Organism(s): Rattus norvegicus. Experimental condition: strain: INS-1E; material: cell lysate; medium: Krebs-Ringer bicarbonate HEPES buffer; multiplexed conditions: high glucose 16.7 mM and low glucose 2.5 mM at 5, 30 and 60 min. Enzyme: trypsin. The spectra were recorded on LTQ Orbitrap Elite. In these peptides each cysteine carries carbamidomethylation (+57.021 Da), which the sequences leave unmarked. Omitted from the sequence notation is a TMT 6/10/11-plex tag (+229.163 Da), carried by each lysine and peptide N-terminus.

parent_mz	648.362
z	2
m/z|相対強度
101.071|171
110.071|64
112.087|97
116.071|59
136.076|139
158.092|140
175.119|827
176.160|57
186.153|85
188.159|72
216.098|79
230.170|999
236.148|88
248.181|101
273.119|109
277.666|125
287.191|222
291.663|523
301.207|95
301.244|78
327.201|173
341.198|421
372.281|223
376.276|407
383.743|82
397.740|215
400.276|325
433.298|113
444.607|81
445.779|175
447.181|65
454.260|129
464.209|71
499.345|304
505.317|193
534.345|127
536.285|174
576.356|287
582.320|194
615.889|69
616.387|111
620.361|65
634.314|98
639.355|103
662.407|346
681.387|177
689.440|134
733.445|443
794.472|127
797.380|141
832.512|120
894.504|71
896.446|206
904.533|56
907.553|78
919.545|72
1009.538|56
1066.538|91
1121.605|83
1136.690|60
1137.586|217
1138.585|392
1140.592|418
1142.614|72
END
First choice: GIVYAVSSDR
Confidence: very strong
Mods: only the fixed ones
Molecular formula: C54[13C]4H95N14[15N]O18
Bond coverage: 8 of 9
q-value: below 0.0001
Protein: Neuronal migration protein doublecortin (Dcx, Q9ESI7)
Measured neutral mass: 1294.709 Da
Residues the ladder does not order: S8-D9
Assignments:
* 112.087 = Imm-R-NH3
* 136.076 = Imm-Y
* 158.092 = y1-NH3
* 175.119 = y1
* 230.170 = intact tag
* 273.119 = y2-NH3
* 287.191 = b1
* 372.281 = a2
* 400.276 = b2
* 447.181 = y4-NH3
* 464.209 = y4
* 499.345 = b3
* 634.314 = y6
* 639.355 = precursor-H2O^2+
* 662.407 = b4
* 733.445 = b5
* 797.380 = y7
* 832.512 = b6
* 896.446 = y8
* 919.545 = b7
* 1009.538 = y9
* 1121.605 = b9